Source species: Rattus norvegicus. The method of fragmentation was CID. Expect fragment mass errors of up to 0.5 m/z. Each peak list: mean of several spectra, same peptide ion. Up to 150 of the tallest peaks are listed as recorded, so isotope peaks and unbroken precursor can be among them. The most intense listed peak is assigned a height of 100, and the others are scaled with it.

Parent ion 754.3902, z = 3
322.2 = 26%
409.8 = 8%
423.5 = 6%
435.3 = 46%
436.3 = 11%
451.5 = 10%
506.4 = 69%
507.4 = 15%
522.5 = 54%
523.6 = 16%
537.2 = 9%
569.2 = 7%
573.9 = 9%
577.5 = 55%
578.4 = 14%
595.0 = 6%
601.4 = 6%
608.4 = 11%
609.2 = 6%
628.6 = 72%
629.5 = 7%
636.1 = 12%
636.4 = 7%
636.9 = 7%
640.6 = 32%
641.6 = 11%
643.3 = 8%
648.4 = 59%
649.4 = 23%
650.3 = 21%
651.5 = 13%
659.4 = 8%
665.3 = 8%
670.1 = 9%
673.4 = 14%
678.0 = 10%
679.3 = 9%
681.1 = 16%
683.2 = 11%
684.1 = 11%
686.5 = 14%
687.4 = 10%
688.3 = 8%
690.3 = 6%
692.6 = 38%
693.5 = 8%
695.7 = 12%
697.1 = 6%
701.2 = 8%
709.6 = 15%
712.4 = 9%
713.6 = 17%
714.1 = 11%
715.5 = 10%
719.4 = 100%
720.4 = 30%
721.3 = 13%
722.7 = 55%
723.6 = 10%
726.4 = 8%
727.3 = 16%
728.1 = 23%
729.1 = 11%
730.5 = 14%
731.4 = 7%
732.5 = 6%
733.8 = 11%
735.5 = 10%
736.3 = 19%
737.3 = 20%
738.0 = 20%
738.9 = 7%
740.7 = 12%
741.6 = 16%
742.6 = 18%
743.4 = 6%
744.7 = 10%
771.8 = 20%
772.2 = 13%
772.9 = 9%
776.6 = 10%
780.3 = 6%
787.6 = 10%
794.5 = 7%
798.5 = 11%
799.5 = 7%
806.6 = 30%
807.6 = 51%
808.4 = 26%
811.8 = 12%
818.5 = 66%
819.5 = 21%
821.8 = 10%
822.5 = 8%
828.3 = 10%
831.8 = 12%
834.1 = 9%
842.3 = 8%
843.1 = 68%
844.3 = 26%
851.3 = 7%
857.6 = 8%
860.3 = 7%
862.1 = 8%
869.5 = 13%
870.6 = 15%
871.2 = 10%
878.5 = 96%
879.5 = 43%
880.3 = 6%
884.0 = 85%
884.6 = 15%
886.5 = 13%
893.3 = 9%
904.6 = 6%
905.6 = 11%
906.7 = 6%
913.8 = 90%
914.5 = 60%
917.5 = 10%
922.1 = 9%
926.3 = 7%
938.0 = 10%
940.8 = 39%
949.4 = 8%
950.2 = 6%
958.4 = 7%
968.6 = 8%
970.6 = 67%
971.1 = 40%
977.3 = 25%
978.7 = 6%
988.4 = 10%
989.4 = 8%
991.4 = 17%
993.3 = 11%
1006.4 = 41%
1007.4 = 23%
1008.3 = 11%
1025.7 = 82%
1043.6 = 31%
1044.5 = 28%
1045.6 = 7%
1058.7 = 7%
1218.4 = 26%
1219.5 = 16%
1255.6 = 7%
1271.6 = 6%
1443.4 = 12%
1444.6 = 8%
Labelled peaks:
- 719.4: y7+
- 878.5: b18++ or b8+
- 913.8: b19++
- 628.6: y13++
- 506.4: y4+
- 843.1: b17++
- 970.6: b20++
- 818.5: y8+
- 648.4: y6+
- 722.7: b14++
- 577.5: y5+
- 522.5: y11++
- 807.6: b16++
- 435.3: y3+
- 1006.4: b9+
- 692.6: y14++
- 1043.6: y11+
- 720.4: y7+ isotope
- 806.6: y16++
- 322.2: y2+
- 1007.4: b9+ isotope
- 649.4: y6+ isotope
- 819.5: y8+ isotope
- 771.8: b15++
- 507.4: y4+ isotope
- 870.6: y17++
- 578.4: y5+ isotope
- 436.3: y3+ isotope
- 993.3: y20++
- 409.8: y8++
- 1255.6: y13+
Candidates, best first:
1. YISSAQLDQPDPGAVAAAAIFR: high, 99%
Modifications: none; Formula: C101H157N27O32; Theoretical neutral mass: 2260.1488 Da; From protein: Triokinase/FMN cyclase (Tkfc, Q4KLZ6); Location: 546-567; Residues whose order the peaks leave open: Y1-I2, S3-A5, L7-D8, P10-D11, P12-A14, F21-R22